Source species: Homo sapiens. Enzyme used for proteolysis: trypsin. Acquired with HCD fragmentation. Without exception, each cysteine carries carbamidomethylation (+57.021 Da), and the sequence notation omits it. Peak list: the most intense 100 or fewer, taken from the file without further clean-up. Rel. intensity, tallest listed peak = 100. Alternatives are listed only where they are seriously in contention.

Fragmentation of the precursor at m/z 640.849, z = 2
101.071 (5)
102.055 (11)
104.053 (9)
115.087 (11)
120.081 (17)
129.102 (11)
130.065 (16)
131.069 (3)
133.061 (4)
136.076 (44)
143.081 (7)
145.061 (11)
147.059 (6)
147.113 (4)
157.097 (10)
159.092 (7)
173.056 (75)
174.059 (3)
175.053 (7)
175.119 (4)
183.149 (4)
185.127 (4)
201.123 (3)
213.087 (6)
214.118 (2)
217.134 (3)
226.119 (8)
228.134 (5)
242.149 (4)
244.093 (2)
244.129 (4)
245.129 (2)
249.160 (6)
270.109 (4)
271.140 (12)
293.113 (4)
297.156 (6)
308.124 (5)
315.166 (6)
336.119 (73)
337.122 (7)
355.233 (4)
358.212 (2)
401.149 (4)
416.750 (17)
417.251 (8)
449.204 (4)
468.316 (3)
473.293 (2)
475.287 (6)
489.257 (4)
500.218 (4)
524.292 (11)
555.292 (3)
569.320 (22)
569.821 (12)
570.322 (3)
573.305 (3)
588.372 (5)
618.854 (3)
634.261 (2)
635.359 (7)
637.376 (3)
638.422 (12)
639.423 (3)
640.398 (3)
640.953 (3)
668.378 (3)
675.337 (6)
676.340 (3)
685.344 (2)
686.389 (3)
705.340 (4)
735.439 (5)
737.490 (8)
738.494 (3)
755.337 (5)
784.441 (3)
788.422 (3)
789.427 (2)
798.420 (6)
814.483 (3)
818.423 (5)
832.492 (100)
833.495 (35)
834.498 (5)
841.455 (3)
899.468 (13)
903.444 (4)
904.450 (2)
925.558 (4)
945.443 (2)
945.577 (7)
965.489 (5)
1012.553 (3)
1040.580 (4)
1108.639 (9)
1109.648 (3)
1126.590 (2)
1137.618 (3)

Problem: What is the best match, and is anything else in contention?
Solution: (carb)-EYLPFLNTLK 99%

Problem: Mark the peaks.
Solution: 102.055 is immonium E, 120.081 is immonium F, 129.102 is y1-H2O, 136.076 is immonium Y, 145.061 is a1, 147.113 is y1, 173.056 is b1, 174.059 is b1 13C, 217.134 is int PF-CO, 228.134 is int LN, 245.129 is int PF, 308.124 is a2, 336.119 is b2, 337.122 is b2 13C, 358.212 is int LPF, 416.750 is y7++, 417.251 is y7++ 13C, 449.204 is b3, 473.293 is y8++, 475.287 is y4, 573.305 is int PFLNT, 588.372 is y5, 686.389 is int PFLNTL, 735.439 is y6, 814.483 is y7-H2O, 832.492 is y7, 833.495 is y7 13C, 834.498 is y7 13C2, 945.577 is y8, 1108.639 is y9, 1109.648 is y9 13C